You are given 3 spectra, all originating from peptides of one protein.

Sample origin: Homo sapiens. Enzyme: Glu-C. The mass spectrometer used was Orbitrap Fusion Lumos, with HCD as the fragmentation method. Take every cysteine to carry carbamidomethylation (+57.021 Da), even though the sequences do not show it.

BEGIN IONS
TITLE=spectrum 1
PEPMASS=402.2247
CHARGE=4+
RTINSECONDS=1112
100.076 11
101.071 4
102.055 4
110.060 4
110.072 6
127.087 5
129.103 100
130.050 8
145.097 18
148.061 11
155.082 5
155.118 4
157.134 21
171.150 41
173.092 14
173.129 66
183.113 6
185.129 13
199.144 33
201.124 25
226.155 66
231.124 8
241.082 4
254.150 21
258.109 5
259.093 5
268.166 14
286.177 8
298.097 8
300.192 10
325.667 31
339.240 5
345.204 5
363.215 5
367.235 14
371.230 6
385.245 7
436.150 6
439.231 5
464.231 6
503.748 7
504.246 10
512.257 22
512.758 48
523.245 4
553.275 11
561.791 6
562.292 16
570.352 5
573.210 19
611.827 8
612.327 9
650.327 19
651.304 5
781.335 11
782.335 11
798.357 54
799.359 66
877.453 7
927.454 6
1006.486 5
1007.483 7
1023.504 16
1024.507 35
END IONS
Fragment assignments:
148.061 → y1
436.150 → y3
573.210 → y4
798.357 → y6
1023.504 → y8
512.257 → y8++
561.791 → y9++
185.129 → b2
286.177 → b3
385.245 → b4
130.050 → y1-H2O
258.109 → y2-H2O
259.093 → y2-NH3
781.335 → y6-NH3
1006.486 → y8-NH3
503.748 → y8-NH3++
553.275 → y9-NH3++
268.166 → b3-H2O
367.235 → b4-H2O
157.134 → a2
300.192 → TVV internal
363.215 → PKH internal
371.230 → ATVV internal
523.245 → PKHC internal
651.304 → PKHCQ internal
101.071 → imm. Q
102.055 → imm. E
110.072 → imm. H
782.335 → y6-NH3 isotope
Potential peptides:
1. IATVVVPKPKHCQE [near certain, 99%]

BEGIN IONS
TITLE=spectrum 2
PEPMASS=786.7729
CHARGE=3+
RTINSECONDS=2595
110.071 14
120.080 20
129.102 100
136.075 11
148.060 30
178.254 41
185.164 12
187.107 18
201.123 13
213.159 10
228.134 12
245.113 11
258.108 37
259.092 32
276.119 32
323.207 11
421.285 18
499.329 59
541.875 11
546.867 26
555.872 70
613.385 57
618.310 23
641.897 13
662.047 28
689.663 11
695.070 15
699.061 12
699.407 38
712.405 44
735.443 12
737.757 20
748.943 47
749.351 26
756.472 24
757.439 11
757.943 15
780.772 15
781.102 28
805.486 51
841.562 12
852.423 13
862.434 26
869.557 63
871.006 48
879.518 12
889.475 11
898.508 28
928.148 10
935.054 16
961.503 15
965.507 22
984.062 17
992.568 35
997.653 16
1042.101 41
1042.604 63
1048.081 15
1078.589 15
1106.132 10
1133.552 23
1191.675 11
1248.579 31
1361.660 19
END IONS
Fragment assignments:
148.060 → y1
276.119 → y2
618.310 → y5
749.351 → y6
862.434 → y7
961.503 → y8
1133.552 → y10
1248.579 → y11
1361.660 → y12
756.472 → b7
869.557 → b8
997.653 → b9
499.329 → b9++
555.872 → b10++
613.385 → b11++
641.897 → b12++
699.407 → b13++
748.943 → b14++
805.486 → b15++
871.006 → b16++
935.054 → b17++
992.568 → b18++
1042.101 → b19++
1106.132 → b20++
258.108 → y2-H2O
259.092 → y2-NH3
546.867 → b10-H2O++
984.062 → b18-NH3++
841.562 → a8
780.772 → p-H2O+++
781.102 → p-NH3+++
185.164 → VL-CO internal
201.123 → SI internal
213.159 → VL internal
228.134 → VQ internal
1042.604 → b19++ isotope
Potential peptides:
1. ASRLKSILKLDGDVLMKDVQE [near certain, 99%]

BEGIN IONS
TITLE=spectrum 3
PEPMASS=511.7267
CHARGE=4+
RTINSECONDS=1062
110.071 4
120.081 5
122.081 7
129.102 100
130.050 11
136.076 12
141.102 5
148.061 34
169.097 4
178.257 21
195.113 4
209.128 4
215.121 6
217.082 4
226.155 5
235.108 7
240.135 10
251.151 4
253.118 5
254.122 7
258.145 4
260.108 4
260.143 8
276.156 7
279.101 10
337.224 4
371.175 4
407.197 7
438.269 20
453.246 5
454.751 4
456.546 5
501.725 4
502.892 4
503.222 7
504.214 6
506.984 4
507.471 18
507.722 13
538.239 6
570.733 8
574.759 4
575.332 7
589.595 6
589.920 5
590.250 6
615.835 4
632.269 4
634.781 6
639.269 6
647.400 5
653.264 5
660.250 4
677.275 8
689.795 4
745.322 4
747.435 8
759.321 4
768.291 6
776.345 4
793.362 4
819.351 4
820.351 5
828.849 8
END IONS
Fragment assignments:
148.061 → y1
279.101 → y2
407.197 → y3
538.239 → y4
653.264 → y5
768.291 → y6
570.733 → y9++
634.781 → y10++
456.546 → y11+++
828.849 → y13++
639.269 → y15+++
260.143 → b2
677.275 → b5
776.345 → b6
574.759 → b9++
502.892 → b12+++
819.351 → b13++
130.050 → y1-H2O
504.214 → y8-H2O++
371.175 → b3-NH3
660.250 → b5-NH3
759.321 → b6-NH3
501.725 → b8-NH3++
745.322 → b12-NH3++
507.471 → p-NH3++++
503.222 → b12+++ isotope
507.722 → p-NH3++++ isotope
Potential peptides:
1. KMQCEVKDEKDDMKME [near certain, 99%]

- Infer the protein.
  Protein LLP homolog (LLPH, Q9BRT6).

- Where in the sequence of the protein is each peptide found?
  ASRLKSILKLDGDVLMKDVQE (26-46), IATVVVPKPKHCQE (47-60), KMQCEVKDEKDDMKME (61-76).

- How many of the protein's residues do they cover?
  covered=51; length=129 residues; coverage=40%